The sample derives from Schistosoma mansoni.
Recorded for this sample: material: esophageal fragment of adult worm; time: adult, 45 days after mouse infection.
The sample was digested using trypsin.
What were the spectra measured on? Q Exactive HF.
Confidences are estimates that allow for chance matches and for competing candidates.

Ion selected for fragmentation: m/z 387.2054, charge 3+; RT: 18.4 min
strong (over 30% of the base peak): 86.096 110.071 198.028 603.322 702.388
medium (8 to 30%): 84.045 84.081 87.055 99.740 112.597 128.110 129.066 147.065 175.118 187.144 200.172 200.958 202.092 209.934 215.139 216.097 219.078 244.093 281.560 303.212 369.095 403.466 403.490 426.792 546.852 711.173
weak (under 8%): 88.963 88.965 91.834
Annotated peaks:
84.045: Imm-E-H2O
84.081: Imm-K-NH3
86.096: Imm-L/I
87.055: Imm-N
175.118: y1
216.097: b2
303.212: y2
603.322: y5
702.388: y6
Proposed peptide: TNEIVADNKR [98%]
Precursor error: -4.2 ppm
Bond coverage: 5 of 9
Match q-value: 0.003
Source protein: Alpha-galactosidase (NAGAL, G4VLE3)
Location: 69-78
Protein's organism: Schistosoma mansoni
Order taken from the database: T1-N2, E3-I4, A6-N8